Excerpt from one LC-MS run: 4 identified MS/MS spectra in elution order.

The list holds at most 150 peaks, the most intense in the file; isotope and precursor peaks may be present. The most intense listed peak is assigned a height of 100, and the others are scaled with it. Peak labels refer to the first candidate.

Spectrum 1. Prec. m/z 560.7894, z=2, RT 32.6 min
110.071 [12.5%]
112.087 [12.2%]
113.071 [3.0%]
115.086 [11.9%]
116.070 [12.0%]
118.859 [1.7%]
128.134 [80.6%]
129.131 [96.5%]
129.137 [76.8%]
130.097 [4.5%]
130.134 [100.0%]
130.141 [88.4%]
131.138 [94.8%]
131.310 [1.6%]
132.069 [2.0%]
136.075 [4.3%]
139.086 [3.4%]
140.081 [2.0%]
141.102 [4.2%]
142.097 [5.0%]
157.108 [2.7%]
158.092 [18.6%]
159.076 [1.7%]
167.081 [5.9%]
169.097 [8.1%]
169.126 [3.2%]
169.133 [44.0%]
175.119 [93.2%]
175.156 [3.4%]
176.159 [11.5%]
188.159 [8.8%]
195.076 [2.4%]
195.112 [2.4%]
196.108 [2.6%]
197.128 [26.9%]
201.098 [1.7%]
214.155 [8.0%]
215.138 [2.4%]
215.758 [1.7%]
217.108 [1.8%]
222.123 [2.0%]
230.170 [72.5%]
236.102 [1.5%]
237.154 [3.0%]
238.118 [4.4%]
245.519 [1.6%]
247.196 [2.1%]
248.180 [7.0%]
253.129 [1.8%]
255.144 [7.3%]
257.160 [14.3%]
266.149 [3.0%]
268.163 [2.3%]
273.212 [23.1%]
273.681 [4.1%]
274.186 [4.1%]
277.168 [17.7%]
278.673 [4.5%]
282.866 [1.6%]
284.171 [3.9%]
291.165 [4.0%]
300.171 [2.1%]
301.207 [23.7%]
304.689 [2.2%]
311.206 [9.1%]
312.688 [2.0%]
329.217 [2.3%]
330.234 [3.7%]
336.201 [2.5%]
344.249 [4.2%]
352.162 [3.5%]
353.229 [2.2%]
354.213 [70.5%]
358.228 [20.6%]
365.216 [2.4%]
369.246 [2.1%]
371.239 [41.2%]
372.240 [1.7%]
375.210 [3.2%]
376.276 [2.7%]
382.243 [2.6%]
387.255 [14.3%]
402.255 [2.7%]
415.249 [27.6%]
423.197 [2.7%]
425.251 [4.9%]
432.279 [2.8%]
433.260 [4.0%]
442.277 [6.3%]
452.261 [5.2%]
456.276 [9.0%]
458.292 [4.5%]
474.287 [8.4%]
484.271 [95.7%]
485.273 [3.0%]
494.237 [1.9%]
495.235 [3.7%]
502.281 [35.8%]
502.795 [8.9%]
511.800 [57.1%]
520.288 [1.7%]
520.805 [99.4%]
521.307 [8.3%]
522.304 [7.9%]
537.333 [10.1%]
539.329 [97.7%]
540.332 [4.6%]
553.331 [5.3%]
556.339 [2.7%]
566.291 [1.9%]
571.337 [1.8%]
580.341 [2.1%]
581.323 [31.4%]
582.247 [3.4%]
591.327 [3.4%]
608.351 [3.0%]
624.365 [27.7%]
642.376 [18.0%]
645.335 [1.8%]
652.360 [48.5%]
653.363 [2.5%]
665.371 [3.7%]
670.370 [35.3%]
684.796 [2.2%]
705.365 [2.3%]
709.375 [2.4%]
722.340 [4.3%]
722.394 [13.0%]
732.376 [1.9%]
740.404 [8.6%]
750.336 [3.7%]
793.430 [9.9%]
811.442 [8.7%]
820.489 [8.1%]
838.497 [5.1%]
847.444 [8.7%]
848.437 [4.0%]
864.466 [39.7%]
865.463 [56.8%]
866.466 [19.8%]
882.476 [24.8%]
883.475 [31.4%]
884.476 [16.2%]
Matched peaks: y1 at 175.119 | y3 at 371.239 | y4 at 442.277 | y5 at 539.329 | b1 at 301.207 | b2 at 358.228 | b3 at 415.249 | b4 at 582.247 | b6 at 750.336 | y1-H2O at 157.108 | y1-NH3 at 158.092 | y2-NH3 at 257.160 | y3-H2O at 353.229 | y3-NH3 at 354.213 | y4-NH3 at 425.251 | y5-NH3 at 522.304 | y6-H3PO4 at 608.351 | y7-H3PO4 at 665.371 | y8-H3PO4 at 722.394 | b4-H3PO4 at 484.271 | b5-H3PO4 at 581.323 | b6-H3PO4 at 652.360 | a1 at 273.212 | a2 at 330.234 | a3 at 387.255 | a6 at 722.340 | parent-H3PO4(2+) at 511.800 | int PA-CO at 141.102 | int PA at 169.097 | int PV-CO at 169.133 | int PV at 197.128 | int PAP at 266.149 | int APV at 268.163 | int PAPV at 365.216 | Imm-R-NH3 at 112.087 | whole tag at 230.170 | reporter at 128.134 | reporter at 129.131 | reporter at 129.137 | reporter at 130.134 | reporter at 130.141 | reporter at 131.138 | y3 isotope at 372.240 | b4-H3PO4 isotope at 485.273 | y5 isotope at 540.332 | b6-H3PO4 isotope at 653.363
Candidate peptides:
1. [TMT6plex]-AGGS[Phospho]PAPVR (confident)

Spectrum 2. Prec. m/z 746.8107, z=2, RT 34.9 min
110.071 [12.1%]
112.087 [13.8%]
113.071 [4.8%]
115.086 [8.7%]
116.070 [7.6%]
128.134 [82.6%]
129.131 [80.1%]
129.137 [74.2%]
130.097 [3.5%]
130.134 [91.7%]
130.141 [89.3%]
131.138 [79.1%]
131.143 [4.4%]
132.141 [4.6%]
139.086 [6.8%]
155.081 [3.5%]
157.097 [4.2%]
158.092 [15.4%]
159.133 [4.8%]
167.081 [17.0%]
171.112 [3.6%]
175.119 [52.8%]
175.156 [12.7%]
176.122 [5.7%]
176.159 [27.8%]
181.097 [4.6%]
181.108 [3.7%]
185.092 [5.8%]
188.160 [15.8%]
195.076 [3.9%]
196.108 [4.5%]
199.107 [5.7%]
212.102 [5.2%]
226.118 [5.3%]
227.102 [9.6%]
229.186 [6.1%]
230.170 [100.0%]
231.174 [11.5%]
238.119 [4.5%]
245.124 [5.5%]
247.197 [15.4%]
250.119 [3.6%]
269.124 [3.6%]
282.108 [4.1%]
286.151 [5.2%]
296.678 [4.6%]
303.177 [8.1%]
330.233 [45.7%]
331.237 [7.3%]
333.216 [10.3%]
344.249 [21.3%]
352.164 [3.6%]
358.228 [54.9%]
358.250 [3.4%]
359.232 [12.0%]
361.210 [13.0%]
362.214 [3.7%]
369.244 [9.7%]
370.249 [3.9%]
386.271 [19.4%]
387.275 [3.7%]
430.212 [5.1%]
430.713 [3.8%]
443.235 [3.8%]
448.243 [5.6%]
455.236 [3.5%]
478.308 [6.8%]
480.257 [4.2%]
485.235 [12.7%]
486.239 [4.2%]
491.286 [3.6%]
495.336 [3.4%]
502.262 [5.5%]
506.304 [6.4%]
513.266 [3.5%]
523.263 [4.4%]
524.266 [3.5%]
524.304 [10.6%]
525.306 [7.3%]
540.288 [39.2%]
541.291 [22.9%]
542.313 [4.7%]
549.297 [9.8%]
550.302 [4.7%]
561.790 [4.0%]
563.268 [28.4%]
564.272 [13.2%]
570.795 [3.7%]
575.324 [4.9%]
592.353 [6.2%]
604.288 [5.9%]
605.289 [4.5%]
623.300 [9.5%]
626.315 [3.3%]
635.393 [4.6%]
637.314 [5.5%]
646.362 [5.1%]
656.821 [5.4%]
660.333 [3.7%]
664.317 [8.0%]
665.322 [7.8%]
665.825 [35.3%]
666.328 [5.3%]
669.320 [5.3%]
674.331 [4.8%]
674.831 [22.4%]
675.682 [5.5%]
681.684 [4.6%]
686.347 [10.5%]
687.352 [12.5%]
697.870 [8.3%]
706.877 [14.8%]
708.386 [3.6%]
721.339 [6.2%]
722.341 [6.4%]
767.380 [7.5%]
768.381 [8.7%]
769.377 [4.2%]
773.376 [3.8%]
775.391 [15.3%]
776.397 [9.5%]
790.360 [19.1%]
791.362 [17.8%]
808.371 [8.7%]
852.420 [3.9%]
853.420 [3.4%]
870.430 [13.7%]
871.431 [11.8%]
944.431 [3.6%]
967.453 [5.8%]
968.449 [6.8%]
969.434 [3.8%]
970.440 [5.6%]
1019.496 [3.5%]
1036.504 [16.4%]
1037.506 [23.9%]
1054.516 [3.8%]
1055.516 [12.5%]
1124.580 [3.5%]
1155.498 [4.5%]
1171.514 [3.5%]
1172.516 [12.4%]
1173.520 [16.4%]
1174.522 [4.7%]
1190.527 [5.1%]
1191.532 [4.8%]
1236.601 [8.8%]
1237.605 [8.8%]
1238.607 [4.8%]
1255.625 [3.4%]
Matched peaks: y1 at 175.119 | y2 at 303.177 | y5 at 604.288 | b1 at 361.210 | b2 at 448.243 | b3 at 563.268 | b4 at 664.317 | b5 at 721.339 | y1-NH3 at 158.092 | y2-NH3 at 286.151 | y4-CH4SO at 443.235 | y5-CH4SO at 540.288 | b6-H3PO4 at 790.360 | b8-H3PO4 at 944.431 | a1 at 333.216 | Imm-R-NH3 at 112.087 | whole tag at 230.170 | reporter at 128.134 | reporter at 129.131 | reporter at 129.137 | reporter at 130.134 | reporter at 130.141 | reporter at 131.138 | reporter at 131.143 | reporter isotope at 132.141 | y1 isotope at 176.122 | whole tag isotope at 231.174 | b1 isotope at 362.214 | y5-CH4SO isotope at 541.291 | b3 isotope at 564.272 | y5 isotope at 605.289 | b4 isotope at 665.322 | b4 2nd isotope at 666.328 | b5 isotope at 722.341 | b6-H3PO4 isotope at 791.362
Candidate peptides:
1. [TMT6plex]-MSDTGS[Phospho]PGM[Oxidation]QR with an M+1 precursor (probable)

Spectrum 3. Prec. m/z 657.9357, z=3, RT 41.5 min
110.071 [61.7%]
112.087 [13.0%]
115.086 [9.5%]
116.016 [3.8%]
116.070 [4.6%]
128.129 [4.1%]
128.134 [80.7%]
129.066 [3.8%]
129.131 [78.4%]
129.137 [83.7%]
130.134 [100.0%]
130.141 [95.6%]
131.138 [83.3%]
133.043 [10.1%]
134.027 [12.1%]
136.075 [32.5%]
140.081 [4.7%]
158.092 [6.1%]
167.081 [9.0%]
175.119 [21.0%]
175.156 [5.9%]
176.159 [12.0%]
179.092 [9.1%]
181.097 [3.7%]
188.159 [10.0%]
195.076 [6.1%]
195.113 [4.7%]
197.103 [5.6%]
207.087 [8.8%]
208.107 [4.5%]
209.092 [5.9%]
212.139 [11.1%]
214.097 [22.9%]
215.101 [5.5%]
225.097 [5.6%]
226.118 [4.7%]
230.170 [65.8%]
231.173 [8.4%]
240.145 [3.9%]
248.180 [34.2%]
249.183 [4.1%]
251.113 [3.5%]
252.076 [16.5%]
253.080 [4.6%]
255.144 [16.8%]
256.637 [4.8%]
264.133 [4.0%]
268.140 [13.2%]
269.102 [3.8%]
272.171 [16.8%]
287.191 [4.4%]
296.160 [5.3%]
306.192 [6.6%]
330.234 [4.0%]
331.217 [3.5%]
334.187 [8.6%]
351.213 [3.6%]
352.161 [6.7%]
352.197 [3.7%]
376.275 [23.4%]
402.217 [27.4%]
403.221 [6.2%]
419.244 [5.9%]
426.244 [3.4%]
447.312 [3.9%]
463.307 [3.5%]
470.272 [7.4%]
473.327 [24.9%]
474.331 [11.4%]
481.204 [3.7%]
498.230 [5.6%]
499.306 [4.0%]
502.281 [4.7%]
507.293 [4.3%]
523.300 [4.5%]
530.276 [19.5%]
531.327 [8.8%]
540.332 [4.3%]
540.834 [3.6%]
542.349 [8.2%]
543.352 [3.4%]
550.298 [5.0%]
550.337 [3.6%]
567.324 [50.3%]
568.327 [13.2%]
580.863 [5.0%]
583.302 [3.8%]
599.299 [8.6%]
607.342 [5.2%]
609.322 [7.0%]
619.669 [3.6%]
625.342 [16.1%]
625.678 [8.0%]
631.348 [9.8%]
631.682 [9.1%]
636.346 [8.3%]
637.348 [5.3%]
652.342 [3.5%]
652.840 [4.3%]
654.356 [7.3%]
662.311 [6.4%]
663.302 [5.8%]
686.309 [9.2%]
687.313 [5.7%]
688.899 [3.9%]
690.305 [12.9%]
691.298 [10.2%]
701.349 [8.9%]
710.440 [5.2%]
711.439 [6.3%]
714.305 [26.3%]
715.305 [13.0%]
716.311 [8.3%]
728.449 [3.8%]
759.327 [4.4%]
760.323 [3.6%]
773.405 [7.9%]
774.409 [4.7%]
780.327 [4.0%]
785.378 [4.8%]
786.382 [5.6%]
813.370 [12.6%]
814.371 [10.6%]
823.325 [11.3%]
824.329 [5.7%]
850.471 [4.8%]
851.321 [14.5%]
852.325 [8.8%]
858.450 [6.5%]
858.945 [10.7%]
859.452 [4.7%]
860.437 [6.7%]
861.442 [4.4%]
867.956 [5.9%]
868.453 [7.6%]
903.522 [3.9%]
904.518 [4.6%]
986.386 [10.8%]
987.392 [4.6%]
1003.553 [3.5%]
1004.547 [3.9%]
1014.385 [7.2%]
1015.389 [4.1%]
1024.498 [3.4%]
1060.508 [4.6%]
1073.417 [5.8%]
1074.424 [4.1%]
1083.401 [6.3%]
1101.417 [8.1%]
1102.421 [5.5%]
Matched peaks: y1 at 175.119 | y2 at 272.171 | y4 at 470.272 | y5 at 567.324 | b1 at 287.191 | b2 at 402.217 | b3 at 530.276 | b4 at 690.305 | y1-NH3 at 158.092 | y2-NH3 at 255.144 | y5-NH3 at 550.298 | y6-H3PO4 at 636.346 | y7-H3PO4 at 773.405 | y8-H3PO4 at 860.437 | b7-NH3 at 1083.401 | a3 at 502.281 | a4 at 662.311 | int PPT at 296.160 | Imm-H at 110.071 | Imm-R-NH3 at 112.087 | Imm-C(cam) at 133.043 | Imm-Y at 136.075 | whole tag at 230.170 | reporter at 128.129 | reporter at 128.134 | reporter at 129.131 | reporter at 129.137 | reporter at 130.134 | reporter at 130.141 | reporter at 131.138 | whole tag isotope at 231.173 | b2 isotope at 403.221 | y5 isotope at 568.327 | y6-H3PO4 isotope at 637.348 | y7-H3PO4 isotope at 774.409 | y8-H3PO4 isotope at 861.442
Candidate peptides:
1. [TMT6plex]-GDQC[Carbamidomethyl]C[Carbamidomethyl]YSHS[Phospho]PPTPR with an M+1 precursor (probable)
2. [TMT6plex]-GDQC[Carbamidomethyl]C[Carbamidomethyl]YS[Phospho]HSPPTPR with an M+1 precursor (unlikely)
Positional isomers that this scan does not fully resolve.

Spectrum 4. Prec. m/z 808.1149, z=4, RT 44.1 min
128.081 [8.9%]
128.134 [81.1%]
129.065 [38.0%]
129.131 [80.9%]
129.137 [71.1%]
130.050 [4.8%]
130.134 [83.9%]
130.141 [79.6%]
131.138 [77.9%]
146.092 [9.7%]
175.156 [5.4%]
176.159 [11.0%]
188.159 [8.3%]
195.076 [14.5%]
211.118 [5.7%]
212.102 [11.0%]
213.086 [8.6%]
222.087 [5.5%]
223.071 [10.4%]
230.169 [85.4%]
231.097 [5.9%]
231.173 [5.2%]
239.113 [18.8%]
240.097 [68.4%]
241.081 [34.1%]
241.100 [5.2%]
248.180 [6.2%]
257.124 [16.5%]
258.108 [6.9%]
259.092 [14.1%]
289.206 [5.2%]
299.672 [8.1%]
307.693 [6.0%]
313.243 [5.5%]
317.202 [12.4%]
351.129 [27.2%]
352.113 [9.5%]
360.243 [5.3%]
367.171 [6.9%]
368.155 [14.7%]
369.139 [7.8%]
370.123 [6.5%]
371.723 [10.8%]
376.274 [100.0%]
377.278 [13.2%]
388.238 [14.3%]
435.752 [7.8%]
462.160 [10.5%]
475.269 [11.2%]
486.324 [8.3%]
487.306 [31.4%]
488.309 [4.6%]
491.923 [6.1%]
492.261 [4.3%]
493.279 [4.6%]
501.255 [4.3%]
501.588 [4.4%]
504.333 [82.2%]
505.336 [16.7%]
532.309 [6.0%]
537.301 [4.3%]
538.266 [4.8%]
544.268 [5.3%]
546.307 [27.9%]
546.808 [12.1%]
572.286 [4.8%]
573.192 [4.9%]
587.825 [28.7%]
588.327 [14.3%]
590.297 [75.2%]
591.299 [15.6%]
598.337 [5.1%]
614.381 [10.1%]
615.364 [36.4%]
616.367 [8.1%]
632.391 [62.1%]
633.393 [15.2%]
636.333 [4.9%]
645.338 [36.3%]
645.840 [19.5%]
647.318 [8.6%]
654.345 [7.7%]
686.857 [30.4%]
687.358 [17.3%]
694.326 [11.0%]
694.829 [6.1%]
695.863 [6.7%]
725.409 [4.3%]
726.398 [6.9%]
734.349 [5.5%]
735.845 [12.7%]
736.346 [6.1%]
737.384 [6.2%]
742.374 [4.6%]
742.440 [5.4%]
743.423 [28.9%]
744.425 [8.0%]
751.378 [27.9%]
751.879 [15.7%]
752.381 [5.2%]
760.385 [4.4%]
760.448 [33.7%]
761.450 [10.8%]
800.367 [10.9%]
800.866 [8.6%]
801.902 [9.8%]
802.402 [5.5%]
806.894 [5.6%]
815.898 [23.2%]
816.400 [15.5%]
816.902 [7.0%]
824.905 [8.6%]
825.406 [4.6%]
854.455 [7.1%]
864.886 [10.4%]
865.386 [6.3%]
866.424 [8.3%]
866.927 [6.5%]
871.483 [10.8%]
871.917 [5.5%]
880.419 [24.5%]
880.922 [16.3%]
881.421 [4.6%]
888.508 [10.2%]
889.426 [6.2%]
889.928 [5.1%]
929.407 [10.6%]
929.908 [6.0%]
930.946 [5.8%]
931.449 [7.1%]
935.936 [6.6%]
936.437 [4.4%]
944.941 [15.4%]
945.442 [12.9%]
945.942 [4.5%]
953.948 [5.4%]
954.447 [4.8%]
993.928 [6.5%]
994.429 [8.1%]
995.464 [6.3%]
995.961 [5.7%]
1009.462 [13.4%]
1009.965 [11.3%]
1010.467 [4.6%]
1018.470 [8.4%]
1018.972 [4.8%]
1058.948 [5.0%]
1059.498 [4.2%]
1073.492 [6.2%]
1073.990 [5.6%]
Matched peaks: y1 at 376.274 | y2 at 504.333 | y3 at 632.391 | y4 at 760.448 | y5 at 888.508 | b1 at 317.202 | b2 at 388.238 | b3 at 475.269 | b4 at 590.297 | b5 at 647.318 | b9(2+) at 694.326 | y2-H2O at 486.324 | y2-NH3 at 487.306 | y3-H2O at 614.381 | y3-NH3 at 615.364 | y4-H2O at 742.440 | y4-NH3 at 743.423 | y5-NH3 at 871.483 | b4-H2O at 572.286 | b7-H3PO4(2+) at 537.301 | b8-H3PO4(2+) at 587.825 | b9-H3PO4(2+) at 645.338 | b10-H3PO4(2+) at 735.845 | b11-H3PO4(2+) at 800.367 | b12-H3PO4(2+) at 864.886 | b13-H3PO4(2+) at 929.407 | b14-H3PO4(2+) at 993.928 | a1 at 289.206 | a2 at 360.243 | int EE-CO at 231.097 | int EQ-H2O at 240.097 | int EE-H2O at 241.081 | int QQ at 257.124 | int EQ at 258.108 | int EE at 259.092 | whole tag at 230.169 | reporter at 128.134 | reporter at 129.131 | reporter at 129.137 | reporter at 130.134 | reporter at 130.141 | reporter at 131.138 | whole tag isotope at 231.173 | int EQ-H2O isotope at 241.100 | y1 isotope at 377.278 | y2-NH3 isotope at 488.309 | y2 isotope at 505.336 | b8-H3PO4(2+) isotope at 588.327 | b4 isotope at 591.299 | y3-NH3 isotope at 616.367 | y3 isotope at 633.393 | b9-H3PO4(2+) isotope at 645.840 | b9(2+) isotope at 694.829 | b10-H3PO4(2+) isotope at 736.346 | y4-NH3 isotope at 744.425 | y4 isotope at 761.450 | b11-H3PO4(2+) isotope at 800.866 | b12-H3PO4(2+) isotope at 865.386 | b13-H3PO4(2+) isotope at 929.908 | b14-H3PO4(2+) isotope at 994.429
Candidate peptides:
1. [TMT6plex]-SASN[Deamidated]GS[Phospho]K[TMT6plex]TDT[Phospho]EEEEEQQQQQK[TMT6plex] (probable)

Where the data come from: Species of origin: Homo sapiens. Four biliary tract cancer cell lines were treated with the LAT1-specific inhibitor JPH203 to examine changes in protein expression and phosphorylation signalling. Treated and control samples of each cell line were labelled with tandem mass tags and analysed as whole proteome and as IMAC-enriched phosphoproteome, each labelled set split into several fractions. Experimental condition: strain: KKU-213; material: biliary tract cancer cells; extract: IMAC phosphopeptide enrichment. Digestion: trypsin. Which instrument? Q Exactive.